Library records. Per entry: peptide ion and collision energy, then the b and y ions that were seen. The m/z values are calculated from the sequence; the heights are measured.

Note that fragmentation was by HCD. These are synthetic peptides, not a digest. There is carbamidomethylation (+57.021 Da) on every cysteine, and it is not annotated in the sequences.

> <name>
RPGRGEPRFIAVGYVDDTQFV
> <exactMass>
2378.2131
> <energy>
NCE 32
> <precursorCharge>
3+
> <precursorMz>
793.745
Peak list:
> 118.09  106 y1+
> 254.16  281 b2+
> 265.15  948 y2+
> 327.18  602 b6++
> 524.31  72 b5+
> 619.35  126 b11++
> 653.35  119 b6+
> 668.88  141 b12++
> 697.39  90 b13++
> 778.93  347 b14++
> 828.46  335 b15++
> 885.97  1000 b16++
> 943.49  535 b17++
> 994.01  211 b18++
> 1058.04  974 b19++
> 1063.54  99 y19++
> 1131.57  98 b20++

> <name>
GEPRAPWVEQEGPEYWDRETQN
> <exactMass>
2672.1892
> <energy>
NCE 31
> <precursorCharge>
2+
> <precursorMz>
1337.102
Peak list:
> 440.23  100 b4+
> 511.26  100 b5+
> 647.31  463 y5+
> 762.32  27 y12++
> 762.34  27 y6+
> 794.39  21 b7+
> 893.46  30 b8+
> 1022.51  122 b9+
> 1092.00  15 b18++
> 1111.48  104 y8+
> 1150.56  41 b10+
> 1156.52  64 b19++
> 1207.05  15 b20++
> 1244.07  1000 y20++
> 1271.08  56 b21++
> 1279.61  193 b11+
> 1308.59  22 y21++
> 1394.60  161 y11+
> 1562.72  44 b14+
> 1651.70  31 y13+

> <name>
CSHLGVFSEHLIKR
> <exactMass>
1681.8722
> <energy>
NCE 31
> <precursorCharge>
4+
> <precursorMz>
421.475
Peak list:
> 175.12  493 y1+
> 265.19  31 y4++
> 278.12  125 b5++
> 303.21  193 y2+
> 333.72  458 y5++
> 343.87  63 y8+++
> 385.13  279 b3+
> 398.25  110 y6++
> 416.30  469 y3+
> 423.20  40 b11+++
> 441.76  964 y7++
> 479.28  72 y12+++
> 498.21  52 b4+
> 508.29  147 y13+++
> 515.30  1000 y8++
> 529.38  444 y4+
> 555.23  279 b5+
> 564.83  95 y9++
> 593.34  278 y10++
> 649.88  117 y11++
> 654.30  173 b6+
> 666.44  250 y5+
> 795.48  105 y6+
> 882.52  110 y7+
> 1029.58  61 y8+

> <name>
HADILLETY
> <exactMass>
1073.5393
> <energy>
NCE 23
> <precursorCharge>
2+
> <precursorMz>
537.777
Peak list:
> 182.08  522 y1+
> 209.10  23 b2+
> 219.11  4 b4++
> 275.65  11 b5++
> 283.13  933 y2+
> 324.13  21 b3+
> 332.19  81 b6++
> 396.72  162 b7++
> 412.17  63 y3+
> 437.21  70 b4+
> 447.24  198 b8++
> 525.26  23 y4+
> 550.30  330 b5+
> 638.34  8 y5+
> 663.38  464 b6+
> 792.43  1000 b7+
> 893.47  292 b8+

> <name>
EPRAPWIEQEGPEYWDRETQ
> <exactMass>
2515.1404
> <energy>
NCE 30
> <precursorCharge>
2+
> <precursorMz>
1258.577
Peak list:
> 227.10  6 b2+
> 383.20  26 b3+
> 454.24  21 b4+
> 533.27  186 y4+
> 648.29  11 y5+
> 834.37  17 y6+
> 850.46  23 b7+
> 979.50  35 b8+
> 997.44  46 y7+
> 1031.96  14 y16++
> 1107.56  28 b9+
> 1135.02  20 b18++
> 1145.53  44 y18++
> 1185.54  95 b19++
> 1194.06  1000 y19++
> 1236.60  68 b10+
> 1280.55  84 y10+
> 1293.62  12 b11+
> 1409.60  11 y11+
> 1519.72  14 b13+
> 1537.66  18 y12+
> 1666.70  10 y13+
> 1983.89  11 b16+

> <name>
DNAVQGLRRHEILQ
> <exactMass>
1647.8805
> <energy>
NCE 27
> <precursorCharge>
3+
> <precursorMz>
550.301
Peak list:
> 147.08  333 y1+
> 230.08  365 b2+
> 260.16  111 y2+
> 301.11  179 b3+
> 373.24  3 y3+
> 400.18  23 b4+
> 476.28  12 y7++
> 502.29  4 y4+
> 505.78  3 b9++
> 532.82  7 y8++
> 561.33  161 y9++
> 574.31  12 b10++
> 625.36  690 y10++
> 638.83  90 b11++
> 674.89  676 y11++
> 695.37  204 b12++
> 710.41  1000 y12++
> 751.91  412 b13++
> 767.43  46 y13++

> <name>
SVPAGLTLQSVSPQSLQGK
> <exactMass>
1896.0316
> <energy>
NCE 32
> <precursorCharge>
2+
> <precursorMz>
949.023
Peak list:
> 147.11  26 y1+
> 187.11  147 b2+
> 204.13  240 y2+
> 284.16  55 b3+
> 332.19  234 y3+
> 445.28  139 y4+
> 532.31  213 y5+
> 626.35  66 b7+
> 660.37  21 y6+
> 757.42  924 y7+
> 844.45  1000 y8+
> 855.97  851 y17++
> 867.49  125 b9+
> 943.52  343 y9+
> 954.53  111 b10+
> 1030.55  737 y10+
> 1158.61  475 y11+
> 1271.70  438 y12+
> 1372.74  484 y13+
> 1485.83  54 y14+
> 1542.85  107 y15+
> 1613.89  31 y16+